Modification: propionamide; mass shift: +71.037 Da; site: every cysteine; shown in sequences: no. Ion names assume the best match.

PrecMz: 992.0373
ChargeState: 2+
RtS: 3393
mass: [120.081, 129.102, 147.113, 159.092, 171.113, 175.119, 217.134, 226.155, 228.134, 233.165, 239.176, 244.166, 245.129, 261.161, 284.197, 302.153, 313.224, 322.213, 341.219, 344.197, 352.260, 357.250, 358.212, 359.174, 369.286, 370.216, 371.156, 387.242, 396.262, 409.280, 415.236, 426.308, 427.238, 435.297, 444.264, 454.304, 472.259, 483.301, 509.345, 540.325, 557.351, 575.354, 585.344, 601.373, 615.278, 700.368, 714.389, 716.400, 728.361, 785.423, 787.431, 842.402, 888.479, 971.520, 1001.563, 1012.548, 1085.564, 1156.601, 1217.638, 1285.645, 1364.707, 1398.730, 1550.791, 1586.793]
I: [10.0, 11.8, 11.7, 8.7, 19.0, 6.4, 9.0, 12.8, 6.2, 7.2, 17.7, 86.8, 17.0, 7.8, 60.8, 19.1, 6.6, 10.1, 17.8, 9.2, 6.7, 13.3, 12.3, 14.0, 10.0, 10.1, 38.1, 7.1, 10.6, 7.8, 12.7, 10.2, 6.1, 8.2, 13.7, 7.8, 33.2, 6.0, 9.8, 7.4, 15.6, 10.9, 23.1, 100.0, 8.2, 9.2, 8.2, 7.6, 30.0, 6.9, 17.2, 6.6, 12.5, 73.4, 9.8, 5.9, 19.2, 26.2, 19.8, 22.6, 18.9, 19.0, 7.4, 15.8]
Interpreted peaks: 147.113 y1, 244.166 y2, 357.250 y3, 601.373 y5, 716.400 y6, 971.520 y9, 1085.564 y10, 1156.601 y11, 1285.645 y12, 1398.730 y13, 1586.793 y15, 171.113 b2, 284.197 b3, 454.304 b5, 585.344 b6, 1012.548 b10, 129.102 y1-H2O, 226.155 y2-H2O, 426.308 a5, 557.351 a6, 217.134 int PF-CO, 233.165 int FL-CO, 245.129 int PF, 261.161 int FL, 302.153 int LGM, 341.219 int GLLG, 358.212 int PFL, 371.156 int PGTD, 415.236 int LLGM, 615.278 int PGTDPF, 120.081 imm F
Candidates, best first: {"IGLLGMLEANPGTDPFLPK": "confident, 99%"}
Chemical formula: C91H147N21O26S
Calculated monoisotopic mass: 1982.0547 Da
Neutral mass: 1982.060 Da
Order not shown by the fragments: I1-G2, P11-T13, P15-F16

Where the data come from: Protease used: trypsin. Spectra from Q Exactive.